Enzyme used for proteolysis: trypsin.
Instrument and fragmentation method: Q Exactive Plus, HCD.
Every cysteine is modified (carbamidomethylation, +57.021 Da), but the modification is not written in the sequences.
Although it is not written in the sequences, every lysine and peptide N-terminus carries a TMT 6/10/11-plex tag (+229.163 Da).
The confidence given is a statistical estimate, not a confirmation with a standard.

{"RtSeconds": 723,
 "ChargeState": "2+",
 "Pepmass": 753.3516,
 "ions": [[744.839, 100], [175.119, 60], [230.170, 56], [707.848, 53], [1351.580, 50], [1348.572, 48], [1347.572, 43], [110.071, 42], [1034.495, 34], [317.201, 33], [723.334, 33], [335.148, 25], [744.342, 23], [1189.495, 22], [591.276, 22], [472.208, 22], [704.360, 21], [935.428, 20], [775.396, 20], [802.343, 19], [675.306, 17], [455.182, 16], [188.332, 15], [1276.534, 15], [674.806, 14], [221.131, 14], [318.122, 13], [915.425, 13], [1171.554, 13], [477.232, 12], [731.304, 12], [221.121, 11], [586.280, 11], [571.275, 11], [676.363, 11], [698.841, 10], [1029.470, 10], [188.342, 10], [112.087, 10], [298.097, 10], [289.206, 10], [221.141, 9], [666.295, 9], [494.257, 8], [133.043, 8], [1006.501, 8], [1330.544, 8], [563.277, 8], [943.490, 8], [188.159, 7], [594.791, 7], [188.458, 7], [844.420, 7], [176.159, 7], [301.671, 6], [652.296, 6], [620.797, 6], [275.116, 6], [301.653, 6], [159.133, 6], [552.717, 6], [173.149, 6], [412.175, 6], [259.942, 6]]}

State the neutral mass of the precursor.
1504.689 Da [(m/z − 1.00728) × 2].

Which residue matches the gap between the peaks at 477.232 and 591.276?
Difference 114.044, in line with asparagine (N) (residue mass 114.043).

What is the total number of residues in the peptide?
10 amino acid residues.

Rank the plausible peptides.
SCNLACVHCR
Chance of being right: 0.99

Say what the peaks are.
110.071: H immonium | 112.087: R-NH3 immonium | 133.043: C(cam) immonium | 175.119: y1 | 230.170: whole tag | 289.206: a1 | 298.097: HC internal | 317.201: b1 | 318.122: y2-NH3 | 335.148: y2 | 455.182: y3-NH3 | 472.208: y3 | 477.232: b2 | 563.277: a3 | 571.275: y4 | 586.280: b8²⁺ | 591.276: b3 | 666.295: b9²⁺ | 676.363: a4 | 704.360: b4 | 731.304: y5 | 744.342: precursor-H2O²⁺ | 744.839: precursor-NH3²⁺ | 775.396: b5 | 802.343: y6 | 915.425: y7 | 935.428: b6 | 1006.501: a7 | 1029.470: y8 | 1034.495: b7 | 1171.554: b8 | 1189.495: y9

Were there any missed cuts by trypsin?
No missed cleavages.

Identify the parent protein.
Heme b synthase (ahbD, A0A6P1ZKC5), residues 64 to 73.

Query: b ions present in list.
b1, b2, b3, b4, b5, b6, b7, b8 and b9.